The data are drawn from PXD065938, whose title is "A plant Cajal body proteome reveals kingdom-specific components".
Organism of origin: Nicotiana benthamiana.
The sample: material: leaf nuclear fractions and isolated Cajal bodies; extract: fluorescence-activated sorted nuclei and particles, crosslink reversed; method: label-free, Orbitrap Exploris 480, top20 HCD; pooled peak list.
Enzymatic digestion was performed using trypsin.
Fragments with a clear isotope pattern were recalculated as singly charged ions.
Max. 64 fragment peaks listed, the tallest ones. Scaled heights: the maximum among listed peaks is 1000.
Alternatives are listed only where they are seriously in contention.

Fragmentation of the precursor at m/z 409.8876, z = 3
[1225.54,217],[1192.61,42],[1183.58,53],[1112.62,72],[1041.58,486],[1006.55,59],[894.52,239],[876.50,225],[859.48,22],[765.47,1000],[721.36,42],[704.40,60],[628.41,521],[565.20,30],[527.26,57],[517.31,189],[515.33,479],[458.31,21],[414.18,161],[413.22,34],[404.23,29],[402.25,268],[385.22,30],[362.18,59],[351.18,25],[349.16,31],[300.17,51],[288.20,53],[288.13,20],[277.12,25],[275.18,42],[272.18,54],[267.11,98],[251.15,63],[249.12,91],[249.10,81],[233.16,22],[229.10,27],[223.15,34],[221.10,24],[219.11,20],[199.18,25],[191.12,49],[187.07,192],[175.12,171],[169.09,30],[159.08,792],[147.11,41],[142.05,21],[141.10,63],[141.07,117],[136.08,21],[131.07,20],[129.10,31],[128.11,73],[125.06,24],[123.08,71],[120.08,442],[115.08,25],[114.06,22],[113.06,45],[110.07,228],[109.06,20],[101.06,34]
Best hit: DAFEHLINIR - secure
Molecular formula: C55H86N16O16 | Precursor mass error: +0.2 ppm | Backbone bonds with an ion: 9 of 9 | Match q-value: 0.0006 | Precursor neutral mass: 1226.641 Da
Peak annotations: imm H 110.07 | imm F 120.08 | a2 159.08 | y1 175.12 | b2 187.07 | int(AF-CO) 191.12 | int(AF) 219.11 | int(HL-CO) 223.15 | int(EH-H2O) 249.10 | int(FE-CO) 249.12 | int(HL) 251.15 | int(EH) 267.11 | int(FE) 277.12 | y2 288.20 | y3-NH3 385.22 | y3 402.25 | int(FEH) 414.18 | y4 515.33 | int(FEHL) 527.26 | y5 628.41 | y6 765.47 | y7-H2O 876.50 | y7 894.52 | y8 1041.58 | y9 1112.62